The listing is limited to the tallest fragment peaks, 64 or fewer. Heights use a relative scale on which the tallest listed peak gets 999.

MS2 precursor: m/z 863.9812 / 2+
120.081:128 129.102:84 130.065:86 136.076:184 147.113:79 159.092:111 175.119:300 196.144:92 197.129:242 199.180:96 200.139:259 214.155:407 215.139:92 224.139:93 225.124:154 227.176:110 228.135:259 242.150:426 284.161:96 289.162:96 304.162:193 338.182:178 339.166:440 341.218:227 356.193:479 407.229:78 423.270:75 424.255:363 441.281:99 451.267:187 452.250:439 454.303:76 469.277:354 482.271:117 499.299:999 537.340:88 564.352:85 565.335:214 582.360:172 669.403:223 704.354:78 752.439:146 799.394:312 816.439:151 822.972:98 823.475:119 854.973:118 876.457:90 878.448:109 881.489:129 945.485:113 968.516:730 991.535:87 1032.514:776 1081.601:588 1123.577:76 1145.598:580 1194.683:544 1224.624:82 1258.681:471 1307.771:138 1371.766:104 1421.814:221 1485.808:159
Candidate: QLNILISEM(ox)GLPLNR
Confidence: very high
Elemental formula: C75H131N21O23S | Theoretical neutral mass: 1725.9447 Da | Precursor error: +1.8 ppm | Share of listed intensity explained: 79% | Bonds covered: 11 of 14 | Observed mass: 1725.948 Da | Order not shown by the fragments: Q1-L2, G10-L11, P12-L13
Peak annotations:
120.081 128 ?
129.102 84 ?
130.065 86 ?
136.076 184 ?
147.113 79 ?
159.092 111 ?
175.119 300 y1
196.144 92 ?
197.129 242 ?
199.180 96 internal IL-CO
200.139 259 internal LN-CO
214.155 407 a2
215.139 92 ?
224.139 93 b2-H2O
225.124 154 b2-NH3
227.176 110 internal IL
228.135 259 internal LN
242.150 426 b2
284.161 96 ?
289.162 96 y2
304.162 193 ?
338.182 178 b3-H2O
339.166 440 b3-NH3
341.218 227 internal LNI
356.193 479 b3
407.229 78 ?
423.270 75 ?
424.255 363 ?
441.281 99 a4
451.267 187 b4-H2O
452.250 439 b4-NH3
454.303 76 internal LNIL
469.277 354 b4
482.271 117 y4-NH3
499.299 999 y4
537.340 88 ?
564.352 85 b5-H2O
565.335 214 b5-NH3
582.360 172 b5
669.403 223 y6
704.354 78 ?
752.439 146 y7-CH4SO
799.394 312 ?
816.439 151 y7
822.972 98 ?
823.475 119 ?
854.973 118 prec-H2O^2
876.457 90 ?
878.448 109 ?
881.489 129 y8-CH4SO
945.485 113 y8
968.516 730 y9-CH4SO
991.535 87 ?
1032.514 776 y9
1081.601 588 y10-CH4SO
1123.577 76 ?
1145.598 580 y10
1194.683 544 y11-CH4SO
1224.624 82 ?
1258.681 471 y11
1307.771 138 y12-CH4SO
1371.766 104 y12
1421.814 221 y13-CH4SO
1485.808 159 y13

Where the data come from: Proteolysis: trypsin. Instrument = Orbitrap Exploris 480; fragmentation = HCD.